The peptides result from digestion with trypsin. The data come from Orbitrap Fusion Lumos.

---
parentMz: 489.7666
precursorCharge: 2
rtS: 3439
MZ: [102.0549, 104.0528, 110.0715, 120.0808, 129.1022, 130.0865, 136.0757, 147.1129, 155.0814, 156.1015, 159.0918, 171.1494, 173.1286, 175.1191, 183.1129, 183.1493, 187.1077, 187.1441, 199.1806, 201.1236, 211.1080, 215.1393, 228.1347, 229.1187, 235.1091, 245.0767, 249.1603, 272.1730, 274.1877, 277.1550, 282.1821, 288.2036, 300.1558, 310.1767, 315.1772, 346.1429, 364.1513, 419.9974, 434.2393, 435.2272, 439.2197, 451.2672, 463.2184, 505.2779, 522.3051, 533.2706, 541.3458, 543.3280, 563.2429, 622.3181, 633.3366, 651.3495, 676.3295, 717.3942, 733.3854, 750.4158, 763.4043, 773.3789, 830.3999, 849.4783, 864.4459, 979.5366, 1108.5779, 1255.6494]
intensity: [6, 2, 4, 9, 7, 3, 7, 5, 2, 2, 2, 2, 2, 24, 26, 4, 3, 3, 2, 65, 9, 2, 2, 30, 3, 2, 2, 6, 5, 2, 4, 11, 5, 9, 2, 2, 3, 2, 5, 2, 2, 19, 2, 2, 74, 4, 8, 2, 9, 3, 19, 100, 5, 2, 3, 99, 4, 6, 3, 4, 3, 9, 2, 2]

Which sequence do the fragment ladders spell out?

Charge 2+ and m/z 489.7666 put the neutral mass of the precursor at 977.519 Da.

y series, reading in from the C-terminus, initial value water plus a proton (19.018):
y1 175.1191: +156.1013 = R
y2 288.2036: +113.0845 = L/I
y3 451.2672: +163.0636 = Y
y4 522.3051: +71.0379 = A
y5 651.3495: +129.0444 = E
y6 750.4158: +99.0663 = V
y7 849.4783: +99.0625 = V
Step from the last y ion to MH+: 129.05 = E

The peptide in the match is EVVEAYIR, at 977.518 Da by calculation. The steps do not tell L from I, so the letters chosen there are not shown by the ladders.

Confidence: 99%
Peak labels: 102.05 -> a1, 136.08 -> imm. Y, 175.12 -> y1, 201.12 -> a2, 211.11 -> b2-18, 229.12 -> b2, 235.11 -> internal-AY, 249.16 -> internal-YI-28, 277.16 -> internal-YI, 288.20 -> y2, 300.16 -> internal-VEA, 310.18 -> b3-18, 346.14 -> internal-EAY-18, 364.15 -> internal-EAY, 434.24 -> y3-17, 439.22 -> b4-18, 451.27 -> y3, 463.22 -> internal-VEAY, 505.28 -> y4-17, 522.31 -> y4, 633.34 -> y5-18, 651.35 -> y5, 733.39 -> y6-17, 750.42 -> y6, 849.48 -> y7